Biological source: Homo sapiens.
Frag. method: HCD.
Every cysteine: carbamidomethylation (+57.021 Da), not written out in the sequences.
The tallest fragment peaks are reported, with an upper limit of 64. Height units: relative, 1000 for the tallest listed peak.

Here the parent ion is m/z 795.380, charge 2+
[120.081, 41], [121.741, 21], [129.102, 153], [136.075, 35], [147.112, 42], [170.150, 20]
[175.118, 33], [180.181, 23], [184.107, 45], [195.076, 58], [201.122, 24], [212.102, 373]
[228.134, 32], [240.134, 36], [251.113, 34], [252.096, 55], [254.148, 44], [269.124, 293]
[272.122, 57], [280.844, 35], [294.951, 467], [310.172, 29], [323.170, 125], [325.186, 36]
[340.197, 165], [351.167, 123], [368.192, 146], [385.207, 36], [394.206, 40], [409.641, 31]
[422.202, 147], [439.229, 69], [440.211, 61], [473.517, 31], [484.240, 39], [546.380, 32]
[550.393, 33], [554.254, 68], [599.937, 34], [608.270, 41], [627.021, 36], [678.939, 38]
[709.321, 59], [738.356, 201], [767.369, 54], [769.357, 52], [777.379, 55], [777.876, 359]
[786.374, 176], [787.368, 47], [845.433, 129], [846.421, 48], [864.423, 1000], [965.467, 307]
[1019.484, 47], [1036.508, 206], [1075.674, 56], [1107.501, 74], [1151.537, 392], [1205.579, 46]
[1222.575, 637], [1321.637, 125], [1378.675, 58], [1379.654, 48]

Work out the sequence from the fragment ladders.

Charge 2+ and m/z 795.380 put the neutral mass of the precursor at 1588.745 Da.

y-ion ladder, read starting at the C-terminus, from H2O plus a proton (19.018):
y1 147.112: +128.094 = K
y2 310.172: +163.060 = Y
y4 484.240: +174.068 = a gap consistent with S + S
y6 767.369: +283.129 = a gap that fits P + W (order open)
y7 864.423: +97.054 = P
y8 965.467: +101.044 = T
y9 1036.508: +71.041 = A
y10 1151.537: +115.029 = D
y11 1222.575: +71.038 = A
y12 1321.637: +99.062 = V
y13 1378.675: +57.038 = G
Last y ion to MH+: 211.08 = a gap that fits N + P (order open)

Take a proton (1.007) as the start and read the b series from the N-terminus:
b2 212.102: +211.095 = a gap that fits N + P (order open)
b3 269.124: +57.022 = G
b4 368.192: +99.068 = V
b5 439.229: +71.037 = A
b6 554.254: +115.025 = D

That gives <211.095>GVADATP<283.129><174.068>YK; these steps do not settle the rest.

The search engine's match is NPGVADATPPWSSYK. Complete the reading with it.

- NP: calculated 211.096, observed 211.095
- PW: calculated 283.132, observed 283.129
- SS: calculated 174.064, observed 174.068
Whole peptide: calculated 1588.752 Da, measured 1588.745.

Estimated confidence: very high
Peak identities:
147.11  y(1)
310.17  y(2)
484.24  y(4)
767.37  y(6)
864.42  y(7)
965.47  y(8)
1036.51  y(9)
1151.54  y(10)
1222.58  y(11)
1321.64  y(12)
1378.68  y(13)
738.36  y(14)²⁺
212.10  b(2)
269.12  b(3)
368.19  b(4)
439.23  b(5)
554.25  b(6)
129.10  y(1)-H2O
846.42  y(7)-H2O
1019.48  y(9)-NH3
195.08  b(2)-NH3
251.11  b(3)-H2O
252.10  b(3)-NH3
351.17  b(4)-NH3
422.20  b(5)-NH3
608.27  b(7)-NH3
709.32  b(8)-NH3
184.11  a(2)
340.20  a(4)
786.37  parent-H2O²⁺
228.13  int. GVA
254.15  int. PGV
325.19  int. PGVA
440.21  int. PGVAD
136.08  imm. Y